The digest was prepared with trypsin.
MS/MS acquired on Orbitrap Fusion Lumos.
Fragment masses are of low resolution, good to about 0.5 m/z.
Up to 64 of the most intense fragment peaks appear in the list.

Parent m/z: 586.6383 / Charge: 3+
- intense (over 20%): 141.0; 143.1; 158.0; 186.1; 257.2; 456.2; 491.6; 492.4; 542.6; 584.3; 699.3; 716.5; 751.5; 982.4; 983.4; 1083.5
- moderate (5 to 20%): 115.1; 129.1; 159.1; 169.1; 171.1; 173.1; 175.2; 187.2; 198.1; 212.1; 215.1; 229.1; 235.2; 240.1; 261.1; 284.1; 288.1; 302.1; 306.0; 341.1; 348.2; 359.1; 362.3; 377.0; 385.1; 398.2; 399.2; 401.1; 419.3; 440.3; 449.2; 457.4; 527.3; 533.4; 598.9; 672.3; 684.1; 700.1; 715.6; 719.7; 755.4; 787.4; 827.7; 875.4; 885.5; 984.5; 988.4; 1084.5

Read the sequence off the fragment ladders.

Converting the precursor at m/z 586.6383 (3+) to neutral mass gives 1756.893 Da.

The y ions, taken from the C-terminus, build up from water plus a proton (19.018):
y1 175.2: +156.2 = R
y2 288.1: +112.9 = L/I
y3 359.1: +71.0 = A
y4 456.2: +97.1 = P
y5 584.3: +128.1 = K/Q
y6 699.3: +115.0 = D
y7 885.5: +186.2 = W
y8 982.4: +96.9 = P
y9 1083.5: +101.1 = T
Remainder from the last y ion to MH+: 674.4 = an unassigned stretch

b-ion ladder, read starting at the N-terminus, from a single proton (1.007):
b2 186.1: +185.1 = a gap, perhaps A + N, or G + K/Q
b3 257.2: +71.1 = A

Across the two ladders, b 257.2 to the complement of y 1083.5: 418.2 = an unassigned stretch

These steps get as far as [185.1 Da]A[418.2 Da]TPWD(K/Q)PALR, leaving the gaps open. Read L as L or I.

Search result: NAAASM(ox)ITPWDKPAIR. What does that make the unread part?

185.1 = NA (calculated 185.080)
418.2 = ASM(ox)I (calculated 418.189)
Peptide mass: 1756.893 Da (calculated).

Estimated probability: 99%
Annotated peaks: 175.2: y1+ | 288.1: y2+ | 359.1: y3+ | 456.2: y4+ | 584.3: y5+ | 699.3: y6+ | 885.5: y7+ | 982.4: y8+ | 491.6: y8++ | 1083.5: y9+ | 598.9: y10++ | 672.3: y11++ | 751.5: y13++ | 787.4: y14++ | 186.1: b2+ | 257.2: b3+ | 341.1: y3-H2O+ | 533.4: y9-H2O++ | 240.1: b3-NH3+ | 398.2: b5-NH3+ | 158.0: a2+ | 229.1: a3+ | 542.6: y9++ or y15-H2O+++ | 457.4: y4+ M+1 | 700.1: y6+ M+1 | 983.4: y8+ M+1 | 1084.5: y9+ M+1